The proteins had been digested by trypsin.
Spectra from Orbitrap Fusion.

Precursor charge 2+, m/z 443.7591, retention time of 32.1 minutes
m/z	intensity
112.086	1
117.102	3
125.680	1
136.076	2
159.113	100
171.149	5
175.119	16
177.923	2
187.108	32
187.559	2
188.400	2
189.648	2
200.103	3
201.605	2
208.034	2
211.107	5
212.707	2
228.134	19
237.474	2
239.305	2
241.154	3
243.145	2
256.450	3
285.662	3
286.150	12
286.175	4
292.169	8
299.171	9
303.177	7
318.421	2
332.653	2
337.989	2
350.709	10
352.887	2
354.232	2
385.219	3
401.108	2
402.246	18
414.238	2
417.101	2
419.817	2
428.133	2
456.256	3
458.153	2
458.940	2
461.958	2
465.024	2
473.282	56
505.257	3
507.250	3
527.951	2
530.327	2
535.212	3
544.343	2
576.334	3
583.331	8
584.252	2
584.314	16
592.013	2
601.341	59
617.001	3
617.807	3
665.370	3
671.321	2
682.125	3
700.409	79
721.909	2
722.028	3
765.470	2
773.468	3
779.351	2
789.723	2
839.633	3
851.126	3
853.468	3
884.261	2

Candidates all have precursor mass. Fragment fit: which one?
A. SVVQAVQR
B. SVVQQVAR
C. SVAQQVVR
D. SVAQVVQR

Answer: A, SVVQAVQR. b and y ions matched in the spectrum: 10 for A, 8 for B, 4 for C and 6 for D.

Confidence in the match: 99%
What each peak is: 175.119 = y1, 303.177 = y2, 402.246 = y3, 473.282 = y4, 601.341 = y5, 700.409 = y6, 350.709 = y6++, 187.108 = b2, 286.175 = b3, 414.238 = b4, 286.150 = y2-NH3, 385.219 = y3-NH3, 456.256 = y4-NH3, 584.314 = y5-NH3, 159.113 = a2, 200.103 = internal QA, 228.134 = internal VQ, 299.171 = internal VQA, 112.086 = imm(R-NH3)